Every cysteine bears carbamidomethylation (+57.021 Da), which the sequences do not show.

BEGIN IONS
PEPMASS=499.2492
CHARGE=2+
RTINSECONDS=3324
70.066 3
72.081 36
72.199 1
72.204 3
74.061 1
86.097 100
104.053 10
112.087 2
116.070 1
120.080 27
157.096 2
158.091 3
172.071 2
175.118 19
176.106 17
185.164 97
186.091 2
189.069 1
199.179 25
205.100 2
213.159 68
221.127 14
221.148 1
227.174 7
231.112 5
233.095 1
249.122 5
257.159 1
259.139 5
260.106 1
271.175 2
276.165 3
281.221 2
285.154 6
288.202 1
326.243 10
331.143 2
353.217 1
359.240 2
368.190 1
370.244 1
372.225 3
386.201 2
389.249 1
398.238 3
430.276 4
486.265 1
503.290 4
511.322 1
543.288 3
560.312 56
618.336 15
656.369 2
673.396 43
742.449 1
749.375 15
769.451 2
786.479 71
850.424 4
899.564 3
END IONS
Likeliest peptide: FTMGMAALR
Assignment confidence: firm
Mods: none
Molecular formula: C43H72N12O11S2
Calculated monoisotopic mass: 996.4885 Da
Mass error: -4.7 ppm
Matched intensity: 32%
Backbone bonds with an ion: 7 of 8
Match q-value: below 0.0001
Taxon: Nitrospira moscoviensis
Neutral mass: 996.484 Da
Ion assignments:
mz,ion
74.061,imm(T)
86.097,imm(L/I)
104.053,imm(M)
112.087,imm(R-17)
120.080,imm(F)
158.091,y1-17
175.118,y1
221.127,a2
231.112,b2-18
249.122,b2
260.106,internal-GMA
271.175,y2-17
288.202,y2
331.143,internal-GMAA
359.240,y3
430.276,y4
618.336,y6
749.375,y7
850.424,y8
Probably co-isolated: VILIGNLTR (2+), giving b2 213.159, y2 276.165, b3 326.243, y3 389.249, y4 503.290, y5 560.312, y6 673.396, y7 786.479, y8 899.564

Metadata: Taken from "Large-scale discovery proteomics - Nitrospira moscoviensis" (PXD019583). Organism(s): Nitrospira moscoviensis. Sample details: run type: fraction series; strain: M-1; genome: NZ_CP011801.1; material: cells; medium: NOB mineral salts medium with nitrite; setting: membrane bioreactor, steady state; extract: soluble protein fraction, high pH reversed-phase fractionated; fraction: high pH fraction 8. Peptides were generated by digestion with trypsin. Source instrument: Q Exactive.